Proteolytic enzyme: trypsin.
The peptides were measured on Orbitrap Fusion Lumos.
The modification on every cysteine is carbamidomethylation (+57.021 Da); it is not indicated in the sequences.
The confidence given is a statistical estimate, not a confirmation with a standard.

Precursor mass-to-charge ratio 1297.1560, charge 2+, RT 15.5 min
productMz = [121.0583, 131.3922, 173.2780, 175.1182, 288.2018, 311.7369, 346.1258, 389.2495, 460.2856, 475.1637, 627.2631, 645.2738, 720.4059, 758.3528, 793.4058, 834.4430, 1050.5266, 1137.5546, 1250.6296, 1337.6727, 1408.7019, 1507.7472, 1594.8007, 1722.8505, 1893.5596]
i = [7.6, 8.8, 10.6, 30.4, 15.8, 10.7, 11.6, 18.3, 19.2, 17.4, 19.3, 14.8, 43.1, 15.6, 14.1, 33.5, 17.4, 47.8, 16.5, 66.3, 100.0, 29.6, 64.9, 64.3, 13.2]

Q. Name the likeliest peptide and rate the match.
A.
* GLISEEELGASVASLSSENPYATIR (0.99)

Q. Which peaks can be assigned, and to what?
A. y1 (175.1182), y2 (288.2018), SEE internal (346.1258), y3 (389.2495), y4 (460.2856), SEEE internal (475.1637), y6 (720.4059), b7 (758.3528), y7 (834.4430), y9 (1050.5266), y10 (1137.5546), y11 (1250.6296), y12 (1337.6727), y13 (1408.7019), y15 (1594.8007), y17 (1722.8505)

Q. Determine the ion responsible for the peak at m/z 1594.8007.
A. The peak at m/z 1594.8007 is the ion y15, which here means the last 15 residues (SVASLSSENPYATIR), charge 1+.

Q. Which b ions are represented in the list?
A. b7.

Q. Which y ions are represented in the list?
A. y1, y2, y3, y4, y6, y7, y9, y10, y11, y12, y13, y15 and y17.